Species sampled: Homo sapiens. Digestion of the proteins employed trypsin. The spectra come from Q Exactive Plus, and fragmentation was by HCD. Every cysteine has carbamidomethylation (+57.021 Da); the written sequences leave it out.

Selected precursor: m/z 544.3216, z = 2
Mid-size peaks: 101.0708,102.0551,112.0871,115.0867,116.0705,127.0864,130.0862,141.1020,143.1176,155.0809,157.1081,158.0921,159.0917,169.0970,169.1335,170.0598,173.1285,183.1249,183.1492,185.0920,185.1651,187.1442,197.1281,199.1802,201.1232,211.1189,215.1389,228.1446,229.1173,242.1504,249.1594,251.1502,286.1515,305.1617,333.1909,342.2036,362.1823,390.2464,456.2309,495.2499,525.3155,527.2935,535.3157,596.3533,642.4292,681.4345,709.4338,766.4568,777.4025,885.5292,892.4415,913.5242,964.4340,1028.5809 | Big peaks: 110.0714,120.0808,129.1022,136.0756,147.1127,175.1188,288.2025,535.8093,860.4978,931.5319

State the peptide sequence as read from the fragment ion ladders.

The precursor sits at m/z 544.3216 with charge 2+, so the neutral mass is 1086.629 Da.

The y series goes from the C-terminus, and its starting value is water plus a proton (19.018):
y1 175.1188: +156.1010 = R
y? 860.4978: +685.3790 = a stretch that the mass alone does not identify
y? 931.5319: +71.0341 = A
Delta mass, final y ion to intact peptide (MH+): 156.10 = R

With a proton (1.007) as the starting point, the b ladder from the N-terminus reads:
b2 228.1446: +227.1373 = possibly A + R, or L/I + N, or Q + V (order not shown)
b? 525.3155: +297.1709 = a stretch that the mass alone does not identify
b? 596.3533: +71.0378 = A
b? 709.4338: +113.0805 = L/I
b? 766.4568: +57.0230 = G
b? 913.5242: +147.0674 = F
From the last b ion to the whole peptide (MH+, less water): 156.10 = R

Putting the steps together: RA(297.1709 Da)ALGFR. This is not a full sequence. Each L may be isoleucine.

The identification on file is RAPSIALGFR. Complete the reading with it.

297.1709 = PSI (calculated 297.169)
Peptide mass: 1086.630 Da (calculated).

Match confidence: high
Annotated peaks: imm R-NH3 112.0871 | imm F 120.0808 | y1-H2O 157.1081 | y1-NH3 158.0921 | y1 175.1188 | b2-NH3 211.1189 | b2 228.1446 | int(ALG) 242.1504 | y2-NH3 305.1617 | y3-NH3 362.1823 | b5 525.3155 | parent-H2O²⁺ 535.3157 | parent-NH3²⁺ 535.8093 | b6 596.3533 | b7 709.4338 | b8 766.4568 | y8 860.4978 | a9 885.5292 | b9 913.5242 | y9 931.5319